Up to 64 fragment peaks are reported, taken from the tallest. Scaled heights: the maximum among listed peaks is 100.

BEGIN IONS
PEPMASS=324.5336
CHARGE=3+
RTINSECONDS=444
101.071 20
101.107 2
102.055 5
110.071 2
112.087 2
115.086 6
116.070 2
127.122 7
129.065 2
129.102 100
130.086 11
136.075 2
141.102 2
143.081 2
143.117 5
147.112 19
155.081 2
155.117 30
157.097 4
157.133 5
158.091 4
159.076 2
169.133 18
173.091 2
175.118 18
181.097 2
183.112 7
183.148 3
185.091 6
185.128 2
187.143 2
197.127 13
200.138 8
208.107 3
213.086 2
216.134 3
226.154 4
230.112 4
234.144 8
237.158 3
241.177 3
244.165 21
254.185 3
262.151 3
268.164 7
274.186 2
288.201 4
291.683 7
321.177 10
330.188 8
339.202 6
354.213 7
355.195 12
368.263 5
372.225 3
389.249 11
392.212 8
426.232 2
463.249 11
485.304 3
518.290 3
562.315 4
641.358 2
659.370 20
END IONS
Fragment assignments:
ion	m/z
y1 +K	147.112
y2 +S	234.144
y3 +S	321.177
y4 +A	392.212
y5 +A	463.249
y6 +V	562.315
y7 +P	659.370
y7^2+	330.188
b2 +IA	185.128
y1-H2O	129.102
y1-NH3	130.086
y2-H2O	216.134
y7-H2O	641.358
b4-NH3^2+	197.127
a2	157.133
int. AAS	230.112
int. PVA	268.164
int. PVAA	339.202
int. PVAAS	426.232
imm K	101.107
Leading candidate: IAKPVAASSK
P(correct): 99%
Chemical formula: C43H78N12O13
Calculated monoisotopic mass: 970.5811 Da
Precursor error: -2.2 ppm
Backbone bonds with an ion: 8 of 9
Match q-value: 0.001

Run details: Cleavage enzyme: trypsin. Note that the data were acquired on Q Exactive HF with HCD fragmentation.